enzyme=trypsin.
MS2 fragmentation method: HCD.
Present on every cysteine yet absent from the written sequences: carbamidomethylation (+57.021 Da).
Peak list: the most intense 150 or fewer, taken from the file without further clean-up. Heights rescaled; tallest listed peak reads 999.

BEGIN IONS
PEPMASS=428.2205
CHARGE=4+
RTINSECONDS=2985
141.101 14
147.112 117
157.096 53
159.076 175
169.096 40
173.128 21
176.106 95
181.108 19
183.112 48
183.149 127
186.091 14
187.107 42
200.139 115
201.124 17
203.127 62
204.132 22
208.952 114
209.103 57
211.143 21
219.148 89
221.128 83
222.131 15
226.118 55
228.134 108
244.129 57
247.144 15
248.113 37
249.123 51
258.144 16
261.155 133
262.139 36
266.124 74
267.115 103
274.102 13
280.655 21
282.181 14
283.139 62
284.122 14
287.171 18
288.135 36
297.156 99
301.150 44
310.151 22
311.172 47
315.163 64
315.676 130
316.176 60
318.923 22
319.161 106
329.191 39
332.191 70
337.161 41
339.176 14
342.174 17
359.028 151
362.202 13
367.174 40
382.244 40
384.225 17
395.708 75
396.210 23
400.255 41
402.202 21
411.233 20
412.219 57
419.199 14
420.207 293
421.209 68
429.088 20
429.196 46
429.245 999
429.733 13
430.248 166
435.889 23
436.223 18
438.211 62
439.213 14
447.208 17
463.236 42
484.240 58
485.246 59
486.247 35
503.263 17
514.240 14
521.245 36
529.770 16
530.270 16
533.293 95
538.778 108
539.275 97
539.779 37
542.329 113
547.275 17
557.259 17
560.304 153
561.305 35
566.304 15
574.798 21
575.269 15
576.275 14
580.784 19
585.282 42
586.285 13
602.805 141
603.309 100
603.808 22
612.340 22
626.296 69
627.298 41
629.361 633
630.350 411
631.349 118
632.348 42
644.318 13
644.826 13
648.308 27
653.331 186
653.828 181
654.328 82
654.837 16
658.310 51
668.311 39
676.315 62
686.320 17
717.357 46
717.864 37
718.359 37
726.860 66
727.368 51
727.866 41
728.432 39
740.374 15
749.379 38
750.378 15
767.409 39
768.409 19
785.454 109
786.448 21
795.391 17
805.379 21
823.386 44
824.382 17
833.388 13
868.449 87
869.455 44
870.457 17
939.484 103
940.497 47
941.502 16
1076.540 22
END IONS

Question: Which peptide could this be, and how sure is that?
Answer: TGVFTGAHATHPITGDK
Estimated probability: 0.99

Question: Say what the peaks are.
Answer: 147.11 = y1, 262.14 = y2, 319.16 = y3, 420.21 = y4, 533.29 = y5, 630.35 = y6, 315.68 = y6++, 767.41 = y7, 868.45 = y8, 939.48 = y9, 1076.54 = y10, 538.78 = y10++, 602.81 = y12++, 402.20 = y12+++, 653.33 = y13++, 435.89 = y13+++, 726.86 = y14++, 159.08 = b2, 258.14 = b3, 244.13 = y2-H2O, 301.15 = y3-H2O, 612.34 = y6-H2O, 529.77 = y10-H2O++, 530.27 = y10-NH3++, 644.32 = y13-H2O++, 644.83 = y13-NH3++, 463.24 = b10-H2O++, 266.12 = int GAH, 274.10 = int TGD, 310.15 = int HAT, 337.16 = int GAHA, 367.17 = int TGAH, 447.21 = int HATH, 484.24 = int PITGD, 316.18 = y6++ isotope, 421.21 = y4 isotope, 436.22 = y13+++ isotope, 539.28 = y10++ isotope, 539.78 = y10++ 2nd isotope, 603.31 = y12++ isotope, 603.81 = y12++ 2nd isotope, 631.35 = y6 isotope, 632.35 = y6 2nd isotope, 653.83 = y13++ isotope, 654.33 = y13++ 2nd isotope, 727.37 = y14++ isotope, 727.87 = y14++ 2nd isotope, 768.41 = y7 isotope, 869.46 = y8 isotope, 870.46 = y8 2nd isotope

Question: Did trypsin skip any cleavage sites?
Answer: Missed sites: 0.

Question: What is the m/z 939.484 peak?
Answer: You are looking at y9 at m/z 939.484, which corresponds to the last 9 residues (ATHPITGDK), charge 1+.